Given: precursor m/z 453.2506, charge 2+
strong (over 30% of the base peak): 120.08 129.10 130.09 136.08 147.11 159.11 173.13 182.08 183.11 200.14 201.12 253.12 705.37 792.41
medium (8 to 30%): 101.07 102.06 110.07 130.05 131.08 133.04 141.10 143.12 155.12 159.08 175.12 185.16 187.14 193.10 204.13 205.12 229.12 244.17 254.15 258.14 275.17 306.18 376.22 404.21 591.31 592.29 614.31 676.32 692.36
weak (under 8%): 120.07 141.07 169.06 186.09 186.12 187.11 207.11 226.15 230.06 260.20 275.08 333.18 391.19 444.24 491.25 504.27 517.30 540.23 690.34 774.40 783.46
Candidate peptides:
1. ISLTDTQK [0.99]
Calculated mass: 904.4866 Da
Mass error: +0.1 ppm
Share of listed intensity explained: 42%
Backbone bonds with an ion: 7 of 7
Organism: Mus musculus
Order not fixed by the main ion series: none
Fragment annotation:
147.11  y1
275.17  y2
376.22  y3
491.25  y4
592.29  y5
705.37  y6
792.41  y7
201.12  b2
129.10  y1-H2O
130.09  y1-NH3
258.14  y2-NH3
774.40  y7-H2O
183.11  b2-H2O
173.13  a2
101.07  immonium Q

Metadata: organism=Mus musculus. Experimental condition: strain: NOD; material: pancreatic islets. The peptides result from digestion with trypsin. MS/MS acquired on timsTOF. Peaks come from MaxQuant's processed lists, in which most multiply charged fragments are given as 1+.